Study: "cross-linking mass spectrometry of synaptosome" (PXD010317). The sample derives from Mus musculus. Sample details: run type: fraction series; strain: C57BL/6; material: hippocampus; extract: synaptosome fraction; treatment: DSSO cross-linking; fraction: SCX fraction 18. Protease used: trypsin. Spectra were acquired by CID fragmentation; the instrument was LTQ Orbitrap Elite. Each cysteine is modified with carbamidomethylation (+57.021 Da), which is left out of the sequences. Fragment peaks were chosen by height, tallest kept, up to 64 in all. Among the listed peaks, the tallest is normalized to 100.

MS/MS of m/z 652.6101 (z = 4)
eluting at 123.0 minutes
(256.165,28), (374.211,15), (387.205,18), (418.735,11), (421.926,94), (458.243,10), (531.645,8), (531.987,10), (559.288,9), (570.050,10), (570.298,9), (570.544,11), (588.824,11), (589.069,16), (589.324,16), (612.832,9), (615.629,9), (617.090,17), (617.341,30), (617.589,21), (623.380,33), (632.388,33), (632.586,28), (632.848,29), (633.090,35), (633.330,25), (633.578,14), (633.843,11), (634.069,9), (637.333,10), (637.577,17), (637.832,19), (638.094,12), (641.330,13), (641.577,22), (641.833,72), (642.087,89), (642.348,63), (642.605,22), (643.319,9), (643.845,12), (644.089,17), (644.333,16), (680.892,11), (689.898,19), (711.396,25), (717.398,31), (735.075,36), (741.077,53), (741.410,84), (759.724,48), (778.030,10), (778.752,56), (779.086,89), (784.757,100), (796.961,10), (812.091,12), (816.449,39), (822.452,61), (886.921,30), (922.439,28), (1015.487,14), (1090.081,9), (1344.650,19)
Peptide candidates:
* (carb)-VIMATNRADTLDPALLRPGRLDR	35%
Neutral mass: 2606.411 Da
Annotation: b2 = 256.17, b3 = 387.21, y11+++ = 421.93, b4 = 458.24, y14+++ = 531.65, b5 = 559.29, y22++++ = 617.09, y22++++ isotope = 617.34, y22++++ 2nd isotope = 617.59, y11-H2O++ = 623.38, y11++ = 632.39, y12-H2O++ = 680.89, y12++ = 689.90, y19+++ = 717.40, y20+++ = 741.08, y20+++ isotope = 741.41, y21+++ = 784.76, y14++ = 796.96, y22+++ = 822.45, b9 = 1015.49, b12 = 1344.65